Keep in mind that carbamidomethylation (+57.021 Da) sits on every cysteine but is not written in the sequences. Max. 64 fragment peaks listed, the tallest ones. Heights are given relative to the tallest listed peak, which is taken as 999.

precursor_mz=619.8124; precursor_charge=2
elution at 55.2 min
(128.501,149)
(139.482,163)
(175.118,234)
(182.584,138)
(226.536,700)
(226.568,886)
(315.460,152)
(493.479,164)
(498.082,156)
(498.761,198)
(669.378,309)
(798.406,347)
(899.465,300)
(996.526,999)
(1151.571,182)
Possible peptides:
1. GGQPTEFLAYR (99%)
Modified residues: none; Formula: C56H83N15O17; Precursor mass error: +0.9 ppm; Share of listed intensity explained: 47%; Cleavages seen: 5 of 10; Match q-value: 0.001; Source protein: Alpha-amylase (SAMN02745226_00350, A0A1M7RZ59); Organism: Fervidobacterium gondwanense; Order not shown by the fragments: G1-Q3, F7-Y10
Interpreted peaks:
(128.501,149) [unassigned]
(139.482,163) [unassigned]
(175.118,234) [y1]
(182.584,138) [unassigned]
(226.536,700) [unassigned]
(226.568,886) [unassigned]
(315.460,152) [unassigned]
(493.479,164) [unassigned]
(498.082,156) [unassigned]
(498.761,198) [y8++]
(669.378,309) [y5]
(798.406,347) [y6]
(899.465,300) [y7]
(996.526,999) [y8]
(1151.571,182) [unassigned]

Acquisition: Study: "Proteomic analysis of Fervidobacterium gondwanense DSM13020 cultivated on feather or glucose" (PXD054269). Biological source: Fervidobacterium gondwanense DSM 13020. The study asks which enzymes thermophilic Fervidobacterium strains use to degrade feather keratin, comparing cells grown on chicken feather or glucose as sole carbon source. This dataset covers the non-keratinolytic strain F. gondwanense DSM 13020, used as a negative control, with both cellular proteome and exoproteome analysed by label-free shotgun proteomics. Conditions of this sample: strain: DSM 13020; genome: CP126501. The digestion used trypsin. MS/MS acquired on Orbitrap Exploris 480.